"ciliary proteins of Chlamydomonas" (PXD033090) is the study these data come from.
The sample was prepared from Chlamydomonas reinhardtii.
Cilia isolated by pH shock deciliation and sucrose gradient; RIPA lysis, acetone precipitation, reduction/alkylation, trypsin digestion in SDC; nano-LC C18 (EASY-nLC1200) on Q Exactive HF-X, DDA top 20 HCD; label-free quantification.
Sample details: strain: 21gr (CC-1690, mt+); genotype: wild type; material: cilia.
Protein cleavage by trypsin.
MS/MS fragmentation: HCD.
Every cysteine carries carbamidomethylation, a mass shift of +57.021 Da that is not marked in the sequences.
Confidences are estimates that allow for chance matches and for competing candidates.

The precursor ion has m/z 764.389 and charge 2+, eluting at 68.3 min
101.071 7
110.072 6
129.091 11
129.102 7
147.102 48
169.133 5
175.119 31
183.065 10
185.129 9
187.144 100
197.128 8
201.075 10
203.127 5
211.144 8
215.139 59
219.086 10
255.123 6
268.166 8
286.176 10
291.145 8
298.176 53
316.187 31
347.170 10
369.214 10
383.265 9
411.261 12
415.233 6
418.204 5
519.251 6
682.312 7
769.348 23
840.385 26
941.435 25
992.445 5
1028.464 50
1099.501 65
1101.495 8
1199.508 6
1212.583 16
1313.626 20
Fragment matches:
175.12: y1 +R
347.17: y3 +GD
418.20: y4 +A
519.25: y5 +T
682.31: y6 +Y
769.35: y7 +S
840.39: y8 +A
941.44: y9 +T
1028.46: y10 +S
1099.50: y11 +A
1212.58: y12 +I
1313.63: y13 +T
215.14: b2 +TL
316.19: b3 +T
197.13: b2-H2O
298.18: b3-H2O
411.26: b4-H2O
187.14: a2
185.13: int IA
268.17: int TIA-H2O
286.18: int TIA
Match: TLTIASTASYTAGDR [99%]
PTMs: none
Chemical formula: C64H106N18O25
Calculated monoisotopic mass: 1526.7577 Da
Share of listed intensity explained: 76%
Backbone bonds with an ion: 12 of 14
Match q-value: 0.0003
Neutral mass: 1526.763 Da